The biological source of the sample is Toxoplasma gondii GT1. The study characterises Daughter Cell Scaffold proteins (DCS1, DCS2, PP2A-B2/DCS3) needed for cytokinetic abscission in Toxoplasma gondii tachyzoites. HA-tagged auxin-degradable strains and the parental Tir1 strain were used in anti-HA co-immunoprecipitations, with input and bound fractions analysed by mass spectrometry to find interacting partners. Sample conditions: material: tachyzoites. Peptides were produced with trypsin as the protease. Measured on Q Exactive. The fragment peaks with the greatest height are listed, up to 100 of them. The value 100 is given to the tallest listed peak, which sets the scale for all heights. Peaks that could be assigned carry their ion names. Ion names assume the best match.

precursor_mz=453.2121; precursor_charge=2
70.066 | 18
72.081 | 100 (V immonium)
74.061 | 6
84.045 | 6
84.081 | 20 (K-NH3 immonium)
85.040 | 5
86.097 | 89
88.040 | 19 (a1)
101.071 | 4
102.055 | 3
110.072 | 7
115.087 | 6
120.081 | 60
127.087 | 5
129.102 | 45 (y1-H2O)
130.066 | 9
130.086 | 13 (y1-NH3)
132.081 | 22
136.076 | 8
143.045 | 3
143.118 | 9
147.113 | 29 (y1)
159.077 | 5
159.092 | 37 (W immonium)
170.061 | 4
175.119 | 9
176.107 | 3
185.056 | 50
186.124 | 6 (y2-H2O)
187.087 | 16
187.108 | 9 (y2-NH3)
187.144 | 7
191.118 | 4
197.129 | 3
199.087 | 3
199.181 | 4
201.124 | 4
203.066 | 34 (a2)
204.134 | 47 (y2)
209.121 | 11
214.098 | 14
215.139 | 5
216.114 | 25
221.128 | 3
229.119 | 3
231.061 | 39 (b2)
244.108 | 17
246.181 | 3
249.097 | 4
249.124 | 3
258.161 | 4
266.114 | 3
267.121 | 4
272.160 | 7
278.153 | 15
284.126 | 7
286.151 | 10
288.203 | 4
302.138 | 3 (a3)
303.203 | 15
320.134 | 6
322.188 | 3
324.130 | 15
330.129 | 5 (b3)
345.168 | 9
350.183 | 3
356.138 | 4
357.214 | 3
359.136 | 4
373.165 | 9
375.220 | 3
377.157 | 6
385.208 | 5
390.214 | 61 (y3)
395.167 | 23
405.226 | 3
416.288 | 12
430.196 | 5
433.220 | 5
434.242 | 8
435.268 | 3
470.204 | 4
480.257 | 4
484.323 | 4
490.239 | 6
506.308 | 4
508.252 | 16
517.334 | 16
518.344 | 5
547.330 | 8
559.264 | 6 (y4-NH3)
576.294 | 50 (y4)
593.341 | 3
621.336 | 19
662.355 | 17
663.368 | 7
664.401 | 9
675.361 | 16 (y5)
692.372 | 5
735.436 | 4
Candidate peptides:
1) DDVWWGK - 0.99
Modified residues: none; Chemical formula: C43H56N10O12; Monoisotopic mass: 904.4079 Da; Backbone bonds with an ion: 5 of 6; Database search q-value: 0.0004; From protein: phosphoenolpyruvate carboxykinase (ATP) (TGGT1_289650, A0A125YIU7); Location: 217-223